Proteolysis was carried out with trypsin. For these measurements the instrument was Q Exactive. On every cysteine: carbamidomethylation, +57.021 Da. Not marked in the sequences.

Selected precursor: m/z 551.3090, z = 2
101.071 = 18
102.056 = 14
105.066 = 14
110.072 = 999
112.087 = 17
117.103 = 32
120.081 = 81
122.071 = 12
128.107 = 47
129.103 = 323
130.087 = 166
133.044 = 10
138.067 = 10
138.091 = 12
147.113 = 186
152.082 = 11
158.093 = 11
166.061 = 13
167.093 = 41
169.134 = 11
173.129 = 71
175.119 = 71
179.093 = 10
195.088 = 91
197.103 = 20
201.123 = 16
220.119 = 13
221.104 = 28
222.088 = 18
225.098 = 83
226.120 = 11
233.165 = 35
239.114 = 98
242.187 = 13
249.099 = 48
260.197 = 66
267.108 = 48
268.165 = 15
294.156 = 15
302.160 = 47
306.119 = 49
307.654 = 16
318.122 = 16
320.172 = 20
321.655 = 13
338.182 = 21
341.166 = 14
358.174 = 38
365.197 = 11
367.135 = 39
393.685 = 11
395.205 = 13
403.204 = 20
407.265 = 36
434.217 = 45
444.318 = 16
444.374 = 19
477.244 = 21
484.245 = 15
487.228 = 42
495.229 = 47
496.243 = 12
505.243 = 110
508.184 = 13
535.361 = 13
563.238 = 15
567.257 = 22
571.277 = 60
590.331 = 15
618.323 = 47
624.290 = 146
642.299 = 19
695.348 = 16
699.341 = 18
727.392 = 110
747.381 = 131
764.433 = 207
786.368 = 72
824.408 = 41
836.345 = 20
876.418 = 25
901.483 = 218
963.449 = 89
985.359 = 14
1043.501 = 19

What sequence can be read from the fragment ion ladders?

The precursor ion at m/z 551.3090 carries charge 2+, so its neutral mass is 1100.603 Da.

We read the y series from the C-terminus, starting from water plus a proton (19.018):
y1 147.113: +128.095 = K
y2 260.197: +113.084 = L/I
y3 407.265: +147.068 = F
y4 535.361: +128.096 = K
y? 764.433: +229.072 = a gap, perhaps D + N
y? 901.483: +137.050 = H
Subtract the last y ion from the whole peptide (MH+): 200.13 = a gap, perhaps L/I + S, or T + V

b series read N-terminus first; origin at a proton (1.007):
b2 201.123: +200.116 = a gap, perhaps L/I + S, or T + V
b3 338.182: +137.059 = H
b4 395.205: +57.023 = G
b6 567.257: +172.052 = a gap, perhaps D + G
b7 695.348: +128.091 = K
MH+ less water exceeds the last b ion by 388.25, corresponding to residues left unassigned

The steps fix {200.116}HG{172.052}KFLK, where a mass stands for residues that they leave open. Mass does not tell L from I, so L stands for either.

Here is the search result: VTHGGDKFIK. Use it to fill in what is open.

200.116: VT, 200.116 by calculation
172.052: GD, 172.048 by calculation
The peptide's calculated mass is 1100.598 Da.

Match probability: 99%
Peak annotations:
imm H	110.072
imm F	120.081
y1-H2O	129.103
y1-NH3	130.087
y1	147.113
internal HG-CO	167.093
a2	173.129
internal HG	195.088
b2	201.123
internal TH-H2O	221.104
internal TH	239.114
y2-H2O	242.187
y2	260.197
b3-H2O	320.172
b3	338.182
internal GGDK	358.174
internal HGGD	367.135
b4	395.205
y3	407.265
b5-H2O	434.217
y4	535.361
b6	567.257
b7	695.348
y7	764.433
b8-H2O	824.408
y8	901.483